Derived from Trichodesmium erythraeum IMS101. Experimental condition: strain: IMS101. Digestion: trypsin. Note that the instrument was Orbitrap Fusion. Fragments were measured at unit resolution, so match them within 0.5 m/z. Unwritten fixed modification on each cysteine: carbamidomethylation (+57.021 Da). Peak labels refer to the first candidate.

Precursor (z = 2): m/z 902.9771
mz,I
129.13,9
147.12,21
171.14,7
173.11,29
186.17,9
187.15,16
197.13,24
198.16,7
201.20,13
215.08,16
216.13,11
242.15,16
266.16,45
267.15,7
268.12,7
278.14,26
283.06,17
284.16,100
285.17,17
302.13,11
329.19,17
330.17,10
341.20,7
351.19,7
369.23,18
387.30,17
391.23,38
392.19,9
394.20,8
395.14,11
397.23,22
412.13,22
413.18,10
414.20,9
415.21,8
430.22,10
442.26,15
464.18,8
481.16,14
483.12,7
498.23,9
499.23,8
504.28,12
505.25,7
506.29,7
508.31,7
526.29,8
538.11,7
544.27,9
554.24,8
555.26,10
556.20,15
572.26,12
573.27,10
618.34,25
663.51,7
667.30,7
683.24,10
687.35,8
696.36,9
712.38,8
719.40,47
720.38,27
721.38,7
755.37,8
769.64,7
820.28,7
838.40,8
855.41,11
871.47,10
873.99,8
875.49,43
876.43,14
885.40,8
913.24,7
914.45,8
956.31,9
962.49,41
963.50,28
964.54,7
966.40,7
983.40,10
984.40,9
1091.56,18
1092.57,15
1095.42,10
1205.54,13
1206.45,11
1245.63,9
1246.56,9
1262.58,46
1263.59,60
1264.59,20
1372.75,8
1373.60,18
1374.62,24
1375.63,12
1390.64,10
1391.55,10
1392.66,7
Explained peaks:
- y1+ +K, 147.12
- y2+ +M, 278.14
- y3+ +L, 391.23
- y4+ +I, 504.28
- y5+ +N, 618.34
- y6+ +T, 719.40
- y8+ +GV, 875.49
- y9+ +S, 962.49
- y10+ +E, 1091.56
- y11+ +N, 1205.54
- y12+ +G, 1262.58
- y13+ +Q, 1390.64
- b2+ +LT, 215.08
- b3+ +S, 302.13
- b4+ +I, 415.21
- y1-H2O+, 129.13
- y12-NH3+, 1245.63
- y13-H2O+, 1372.75
- b2-H2O+, 197.13
- b3-H2O+, 284.16
- b4-H2O+, 397.23
- b5-NH3+, 526.29
- b7-H2O+, 696.36
- a2+, 187.15
- a4+, 387.30
- a6+, 572.26
- y3+ iso1, 392.19
- y6+ iso1, 720.38
- y8+ iso1, 876.43
- y9+ iso1, 963.50
- y10+ iso1, 1092.57
- y11+ iso1, 1206.45
- y13+ iso1, 1391.55
Possible peptides:
#1 LTSIQGNESGVTNILMK, 99%
Mods: none | Calculated mass: 1803.9400 Da | Precursor mass error: -0.2 ppm | Matched intensity: 48% | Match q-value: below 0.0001 | Source protein: Thioredoxin-disulfide reductase (Tery_1699, Q114W0) | Location: 203-219 | Species: Trichodesmium erythraeum | Observed mass: 1803.940 Da | Order taken from the database: L1-T2, G10-V11